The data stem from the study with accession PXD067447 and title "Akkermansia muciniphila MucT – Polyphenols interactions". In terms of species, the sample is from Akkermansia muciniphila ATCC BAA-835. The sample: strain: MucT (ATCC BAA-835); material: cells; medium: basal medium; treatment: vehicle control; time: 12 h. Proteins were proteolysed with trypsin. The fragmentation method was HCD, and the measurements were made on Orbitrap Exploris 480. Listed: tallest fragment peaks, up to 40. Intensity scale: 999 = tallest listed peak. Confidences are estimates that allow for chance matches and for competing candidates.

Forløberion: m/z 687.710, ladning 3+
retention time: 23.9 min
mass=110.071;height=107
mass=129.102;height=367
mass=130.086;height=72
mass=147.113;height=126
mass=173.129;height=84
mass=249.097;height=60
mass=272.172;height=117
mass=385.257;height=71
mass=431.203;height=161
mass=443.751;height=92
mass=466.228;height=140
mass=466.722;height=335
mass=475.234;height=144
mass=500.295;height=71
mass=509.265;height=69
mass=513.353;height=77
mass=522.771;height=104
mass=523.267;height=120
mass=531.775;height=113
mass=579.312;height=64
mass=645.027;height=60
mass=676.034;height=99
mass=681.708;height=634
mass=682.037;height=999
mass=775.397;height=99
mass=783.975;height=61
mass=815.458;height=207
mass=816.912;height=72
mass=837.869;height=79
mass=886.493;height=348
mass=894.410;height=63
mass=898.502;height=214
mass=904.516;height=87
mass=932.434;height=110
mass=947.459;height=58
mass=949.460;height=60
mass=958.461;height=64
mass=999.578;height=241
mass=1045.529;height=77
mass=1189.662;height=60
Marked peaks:
272.172 y2
385.257 y3
513.353 y4
815.458 y6
886.493 y7
443.751 y7++
999.578 y8
500.295 y8++
783.975 y13++
898.502 y15++
645.027 y16+++
949.460 b8
475.234 b8++
531.775 b9++
249.097 b2-NH3
431.203 b7-NH3++
932.434 b8-NH3
466.228 b8-H2O++
466.722 b8-NH3++
1045.529 b9-NH3
522.771 b9-H2O++
523.267 b9-NH3++
579.312 b10-H2O++
681.708 precursor-H2O+++
682.037 precursor-NH3+++
110.071 immonium H
ID: QHNDRINAILAQC(pam)KLPR [favoured, 75%]